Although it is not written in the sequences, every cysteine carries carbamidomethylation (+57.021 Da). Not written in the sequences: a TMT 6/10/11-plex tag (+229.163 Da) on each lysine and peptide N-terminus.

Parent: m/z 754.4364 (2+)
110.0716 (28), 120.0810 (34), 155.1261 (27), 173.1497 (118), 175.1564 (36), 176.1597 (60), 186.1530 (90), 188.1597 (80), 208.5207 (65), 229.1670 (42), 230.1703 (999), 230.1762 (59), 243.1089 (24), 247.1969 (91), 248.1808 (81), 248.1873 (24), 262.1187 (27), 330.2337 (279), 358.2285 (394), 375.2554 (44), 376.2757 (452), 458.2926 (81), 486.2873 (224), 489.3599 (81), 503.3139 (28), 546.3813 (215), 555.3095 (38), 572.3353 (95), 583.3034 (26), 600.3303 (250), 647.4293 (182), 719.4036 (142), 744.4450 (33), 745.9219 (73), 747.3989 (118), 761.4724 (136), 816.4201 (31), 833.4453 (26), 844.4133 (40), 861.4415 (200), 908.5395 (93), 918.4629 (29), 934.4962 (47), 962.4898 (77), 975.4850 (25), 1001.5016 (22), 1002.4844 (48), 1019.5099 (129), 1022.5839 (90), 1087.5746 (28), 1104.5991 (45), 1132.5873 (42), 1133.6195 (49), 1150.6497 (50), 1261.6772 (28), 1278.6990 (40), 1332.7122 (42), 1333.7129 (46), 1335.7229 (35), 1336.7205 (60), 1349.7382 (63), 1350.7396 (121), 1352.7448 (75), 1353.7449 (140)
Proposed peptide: QQNFNTGIK (confident, 99%)
Mods: only the fixed ones; Molecular formula: C61[13C]8H112N16[15N]2O19; Calculated mass: 1506.8560 Da; Error: +1.5 ppm; Explained intensity: 74%; From protein: Spectrin alpha chain, non-erythrocytic 1 (SPTAN1, Q13813); Protein's organism: Homo sapiens
Annotated peaks: whole tag 230.1703, y1 376.2757, b1 358.2285, a1 330.2337, b3 600.3303, b2 486.2873, y3 546.3813, b5 861.4415, y4 647.4293, a4 719.4036, y5 761.4724, b7 1019.5099, b4 747.3989, a3 572.3353, y6 908.5395, y7 1022.5839, a2 458.2926, y2 489.3599, b6 962.4898, p-NH3++ 745.9219, y8 1150.6497, y8-NH3 1133.6195, b7-NH3 1002.4844, a6 934.4962, a8 1104.5991, b8 1132.5873, b5-NH3 844.4133, immonium F 120.0810, y5-NH3 744.4450, int NF 262.1187, a5 833.4453, b3-NH3 583.3034, int QN 243.1089, b7-H2O 1001.5016

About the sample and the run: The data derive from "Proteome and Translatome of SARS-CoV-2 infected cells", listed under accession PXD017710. The sample was obtained from Homo sapiens. Conditions of this sample: run type: fraction series; material: cells; fraction: 5. Proteolysis: trypsin. The peptide ions were fragmented by HCD; the mass spectrometer was Q Exactive HF.